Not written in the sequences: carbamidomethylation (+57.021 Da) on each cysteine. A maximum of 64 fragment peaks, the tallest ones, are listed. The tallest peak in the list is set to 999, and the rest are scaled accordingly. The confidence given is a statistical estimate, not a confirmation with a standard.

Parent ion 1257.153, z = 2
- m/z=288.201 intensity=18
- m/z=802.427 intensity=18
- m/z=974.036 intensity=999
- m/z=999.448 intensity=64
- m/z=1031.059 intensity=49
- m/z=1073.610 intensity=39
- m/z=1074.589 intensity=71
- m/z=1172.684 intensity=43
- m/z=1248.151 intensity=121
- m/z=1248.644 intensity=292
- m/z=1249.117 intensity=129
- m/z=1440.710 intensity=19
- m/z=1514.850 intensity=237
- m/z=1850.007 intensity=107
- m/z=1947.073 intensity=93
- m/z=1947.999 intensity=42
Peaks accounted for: y2 +LR 288.201, y7 802.427, y10 +ATV 1073.610, y11 +V 1172.684, y15 1514.850, y18 +PTH 1850.007, y19 +P 1947.073, y19++ 974.036, y20++ +N 1031.059, y21++ +S 1074.589, b9 999.448, b14 1440.710, parent-H2O++ 1248.151, parent-NH3++ 1248.644
Candidate: TTYSNPPTHGATIVATVLNSAELR (confidence 90%)
Mods: none
Formula: C109H177N31O37
Cleavages seen: 9 of 23
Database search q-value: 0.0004
Source protein: Aminotransferase (tyrB, Q88LG1)
Position in protein: 283-306
Species: Pseudomonas putida
Order not fixed by the main ion series: T1-Y3, P7-H9, G10-I13, A15-V17, L18-E22, L23-R24

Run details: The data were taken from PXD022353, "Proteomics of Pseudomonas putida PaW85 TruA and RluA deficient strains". The material is from Pseudomonas putida KT2440. Experimental condition: strain: PaW85 (KT2440 isogenic); material: whole cells; genotype: truA deletion; medium: M9 glucose + casamino acids; time: mid-log phase. Digestion enzyme: trypsin. Instrument used: LTQ Orbitrap XL.